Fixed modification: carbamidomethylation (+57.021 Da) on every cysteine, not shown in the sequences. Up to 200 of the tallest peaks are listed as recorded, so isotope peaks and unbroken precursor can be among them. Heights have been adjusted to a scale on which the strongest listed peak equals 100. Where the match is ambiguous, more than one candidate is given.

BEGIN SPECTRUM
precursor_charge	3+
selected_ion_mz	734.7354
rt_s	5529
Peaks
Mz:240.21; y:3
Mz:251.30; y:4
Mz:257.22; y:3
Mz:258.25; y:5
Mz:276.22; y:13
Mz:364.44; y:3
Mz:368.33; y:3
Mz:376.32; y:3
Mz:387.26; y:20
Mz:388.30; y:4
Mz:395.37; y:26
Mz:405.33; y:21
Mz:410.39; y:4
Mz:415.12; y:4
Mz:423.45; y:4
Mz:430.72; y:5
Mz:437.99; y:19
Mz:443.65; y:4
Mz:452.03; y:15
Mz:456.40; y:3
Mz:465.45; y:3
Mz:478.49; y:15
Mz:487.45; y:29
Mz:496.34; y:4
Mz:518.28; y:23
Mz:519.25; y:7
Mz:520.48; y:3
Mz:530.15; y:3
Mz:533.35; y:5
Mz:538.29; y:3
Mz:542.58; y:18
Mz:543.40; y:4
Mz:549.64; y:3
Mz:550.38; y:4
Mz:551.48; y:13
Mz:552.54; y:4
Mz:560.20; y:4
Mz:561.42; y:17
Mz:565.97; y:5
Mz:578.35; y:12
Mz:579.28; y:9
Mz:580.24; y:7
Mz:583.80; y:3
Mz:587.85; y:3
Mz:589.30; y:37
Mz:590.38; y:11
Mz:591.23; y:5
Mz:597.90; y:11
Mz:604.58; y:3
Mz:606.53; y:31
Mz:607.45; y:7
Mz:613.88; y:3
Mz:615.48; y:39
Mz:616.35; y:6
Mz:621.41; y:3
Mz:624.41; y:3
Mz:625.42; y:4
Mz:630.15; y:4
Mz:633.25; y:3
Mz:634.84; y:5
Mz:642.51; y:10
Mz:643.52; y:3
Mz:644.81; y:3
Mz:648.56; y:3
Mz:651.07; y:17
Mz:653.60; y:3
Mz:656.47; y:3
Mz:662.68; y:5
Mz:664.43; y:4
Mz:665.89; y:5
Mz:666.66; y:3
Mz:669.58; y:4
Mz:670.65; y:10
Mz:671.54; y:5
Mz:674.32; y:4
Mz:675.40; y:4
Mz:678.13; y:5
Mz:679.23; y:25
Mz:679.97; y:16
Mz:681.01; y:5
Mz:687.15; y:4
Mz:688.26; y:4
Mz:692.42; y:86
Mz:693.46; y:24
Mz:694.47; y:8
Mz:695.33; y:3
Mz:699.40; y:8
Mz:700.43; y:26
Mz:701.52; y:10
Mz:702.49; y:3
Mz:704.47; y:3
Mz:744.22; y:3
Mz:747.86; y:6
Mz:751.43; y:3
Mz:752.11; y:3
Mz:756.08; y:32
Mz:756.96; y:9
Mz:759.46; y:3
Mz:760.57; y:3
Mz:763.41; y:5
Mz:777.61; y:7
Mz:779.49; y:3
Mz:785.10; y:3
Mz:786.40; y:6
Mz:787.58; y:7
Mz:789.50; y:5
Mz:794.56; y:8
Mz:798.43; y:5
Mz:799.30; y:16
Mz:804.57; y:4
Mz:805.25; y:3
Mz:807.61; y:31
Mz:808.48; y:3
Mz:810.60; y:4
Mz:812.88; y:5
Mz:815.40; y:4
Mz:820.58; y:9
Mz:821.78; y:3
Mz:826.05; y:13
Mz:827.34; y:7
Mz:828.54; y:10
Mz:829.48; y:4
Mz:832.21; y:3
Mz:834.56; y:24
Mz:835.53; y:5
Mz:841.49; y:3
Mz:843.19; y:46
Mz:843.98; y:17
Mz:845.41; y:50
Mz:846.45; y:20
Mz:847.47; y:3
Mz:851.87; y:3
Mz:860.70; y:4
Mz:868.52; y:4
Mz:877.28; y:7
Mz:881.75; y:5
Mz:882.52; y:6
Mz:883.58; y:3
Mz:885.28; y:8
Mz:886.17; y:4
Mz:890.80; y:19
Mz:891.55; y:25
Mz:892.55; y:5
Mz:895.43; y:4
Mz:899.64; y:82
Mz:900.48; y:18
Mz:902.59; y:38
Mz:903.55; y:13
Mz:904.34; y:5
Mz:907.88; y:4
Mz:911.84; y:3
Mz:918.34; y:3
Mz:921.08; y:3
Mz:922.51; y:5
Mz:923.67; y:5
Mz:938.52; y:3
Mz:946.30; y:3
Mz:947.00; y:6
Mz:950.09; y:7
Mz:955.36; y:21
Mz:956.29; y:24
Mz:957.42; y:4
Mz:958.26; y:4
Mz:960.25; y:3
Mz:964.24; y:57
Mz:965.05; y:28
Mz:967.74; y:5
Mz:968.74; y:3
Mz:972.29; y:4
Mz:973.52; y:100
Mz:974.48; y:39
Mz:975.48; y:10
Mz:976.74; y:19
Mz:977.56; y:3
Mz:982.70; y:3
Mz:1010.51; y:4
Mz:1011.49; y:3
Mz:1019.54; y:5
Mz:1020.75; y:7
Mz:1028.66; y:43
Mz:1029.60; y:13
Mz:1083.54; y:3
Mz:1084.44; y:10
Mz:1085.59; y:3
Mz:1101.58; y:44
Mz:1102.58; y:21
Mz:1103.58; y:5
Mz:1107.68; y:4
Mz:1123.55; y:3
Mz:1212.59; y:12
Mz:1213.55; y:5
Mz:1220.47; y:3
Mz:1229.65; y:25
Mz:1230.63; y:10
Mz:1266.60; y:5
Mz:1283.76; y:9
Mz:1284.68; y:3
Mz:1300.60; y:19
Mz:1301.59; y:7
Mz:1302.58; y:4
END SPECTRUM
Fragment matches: 276.22 [y2]; 395.37 [b7^2]; 405.33 [y3]; 452.03 [b8^2]; 487.45 [b9^2 or y8^2]; 518.28 [y4]; 519.25 [y4+i]; 551.48 [b10^2 or y9^2]; 578.35 [b5]; 589.30 [y5]; 590.38 [y5+i]; 606.53 [b11-H2O^2 or y10-H2O^2]; 615.48 [y10^2 or b11^2]; 651.07 [y11^2]; 692.42 [b6]; 693.46 [b6+i]; 699.40 [y6-H2O]; 756.08 [y13^2]; 789.50 [b7]; 807.61 [b14^2]; 843.19 [b15^2]; 845.41 [y7]; 846.45 [y7+i]; 899.64 [b16^2]; 902.59 [b8]; 903.55 [b8+i]; 964.24 [b17^2]; 973.52 [y8]; 974.48 [y8+i]; 976.74 [y17^2]; 1028.66 [b18^2]; 1101.58 [y9]; 1102.58 [y9+i]; 1229.65 [y10 or b11]; 1300.60 [y11]; 1301.59 [y11+i]
Proposed sequence: IHITLNPLAQQQQQALEEK (confidence 99%)
PTMs: none
Molecular formula: C96H160N28O31
Theoretical neutral mass: 2201.1804 Da
Precursor mass error: +1.8 ppm
Matched intensity: 52%
Backbone bonds with an ion: 13 of 18
Protein: Interference hedgehog (ihog, Q9VM64)
Location: 772-790
Peptide ends: one end was not made by the enzyme
Order taken from the database: I1-H2, I3-L5, A9-Q10

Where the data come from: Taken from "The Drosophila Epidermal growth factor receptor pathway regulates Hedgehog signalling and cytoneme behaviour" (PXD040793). Derived from Drosophila melanogaster. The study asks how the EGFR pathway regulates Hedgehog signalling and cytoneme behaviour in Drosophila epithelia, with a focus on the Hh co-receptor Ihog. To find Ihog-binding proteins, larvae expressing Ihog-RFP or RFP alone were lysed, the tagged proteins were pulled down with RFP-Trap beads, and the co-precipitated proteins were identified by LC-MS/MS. Conditions of this sample: material: whole larvae; genotype: act-Gal4, Gal80ts > UAS-Ihog-RFP; treatment: RFP-Trap pull-down of Ihog-RFP; time: 18 h transgene expression; extract: RFP-Trap immunoprecipitate. The sample was digested using trypsin. Instrument: LTQ Orbitrap Velos, CID. Fragment tolerance: 0.5 m/z.